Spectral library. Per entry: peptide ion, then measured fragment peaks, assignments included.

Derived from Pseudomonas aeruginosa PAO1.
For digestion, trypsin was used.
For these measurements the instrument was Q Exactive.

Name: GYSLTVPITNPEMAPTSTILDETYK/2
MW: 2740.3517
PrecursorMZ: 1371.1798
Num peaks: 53
201.123 3 int. SL
210.025 4
223.107 3
284.160 4
308.123 3 b3
310.176 3 y2
312.190 6 int. PIT
320.161 5
375.200 4
403.197 7 b4-H2O
405.212 5
408.221 4
421.211 5 b4
422.238 7
423.231 4
426.235 11 int. PITN
440.251 12
455.192 5
472.219 13
476.254 3
486.234 6
490.225 4
504.245 13 b5-H2O
522.249 6 b5
540.268 6 y4
558.294 3
585.303 20
593.332 6 a6
603.308 24 b6-H2O
621.323 6 b6
652.325 4 int. PITNPE
768.374 4 y6
854.404 6
881.455 4 y7
929.473 4
1061.032 6 y19^2+
1061.529 12 y19^2+ isotope
1110.577 4 y20^2+
1170.579 5 y10
1267.643 60 y11
1338.678 26 y12
1469.732 11 y13
1581.747 6 y14-NH3
1695.821 74 y15
1696.273 5
1696.361 5
1809.852 12 y16
1810.846 16 y16 isotope
1910.886 27 y17
2103.055 4 y19-H2O
2104.016 11 y19-NH3
2121.042 100 y19
2220.085 4 y20
Match confidence: firm